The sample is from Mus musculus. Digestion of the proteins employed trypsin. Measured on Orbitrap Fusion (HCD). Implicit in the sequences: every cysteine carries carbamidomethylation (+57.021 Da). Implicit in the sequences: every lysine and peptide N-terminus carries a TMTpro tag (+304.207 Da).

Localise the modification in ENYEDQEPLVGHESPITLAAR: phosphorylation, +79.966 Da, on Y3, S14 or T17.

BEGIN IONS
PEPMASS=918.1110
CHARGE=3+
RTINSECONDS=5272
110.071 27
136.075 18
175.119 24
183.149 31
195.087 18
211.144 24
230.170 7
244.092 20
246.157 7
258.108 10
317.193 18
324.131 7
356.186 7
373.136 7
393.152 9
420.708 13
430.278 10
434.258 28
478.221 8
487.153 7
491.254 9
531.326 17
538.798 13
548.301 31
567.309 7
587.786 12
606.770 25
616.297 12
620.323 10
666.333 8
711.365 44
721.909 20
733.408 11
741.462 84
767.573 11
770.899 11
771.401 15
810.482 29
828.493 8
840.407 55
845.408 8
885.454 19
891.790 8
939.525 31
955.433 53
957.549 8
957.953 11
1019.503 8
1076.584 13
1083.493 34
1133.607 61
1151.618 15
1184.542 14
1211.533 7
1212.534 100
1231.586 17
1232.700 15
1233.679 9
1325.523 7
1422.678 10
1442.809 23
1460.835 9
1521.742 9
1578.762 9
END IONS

S14 bears the modification, and the peptide is ENYEDQEPLVGHES(+79.97)PITLAAR. The site that agrees with y5 at 531.326 and y7 at 741.462 is S14 and not T17. b4 at 840.407, b5 at 955.433 and b7 at 1212.534 can be matched with the modification on S14, but not with it on Y3.

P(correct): 99%
Peak assignments: 175.119: y1; 246.157: y2; 317.193: y3; 430.278: y4; 531.326: y5; 741.462: y7; 587.786: y10++; 1231.586: y11; 616.297: y11++; 770.899: y14++; 434.258: b1; 548.301: b2; 711.365: b3; 840.407: b4; 955.433: b5; 1083.493: b6; 1212.534: b7; 1422.678: b9; 1521.742: b10; 1578.762: b11; 810.482: y8-H3PO4; 939.525: y9-H3PO4; 1019.503: y9-H2O; 1076.584: y10-H3PO4; 538.798: y10-H3PO4++; 1133.607: y11-H3PO4; 567.309: y11-H3PO4++; 1442.809: y14-H3PO4; 721.909: y14-H3PO4++; 1184.542: a7; 885.454: p-H3PO4+++; 183.149: internal-PL-CO; 195.087: internal-GH; 211.144: internal-PL; 244.092: internal-DQ; 258.108: internal-QE; 324.131: internal-GHE; 373.136: internal-EDQ; 110.071: immonium H; 136.075: immonium Y; 771.401: y14++ M+1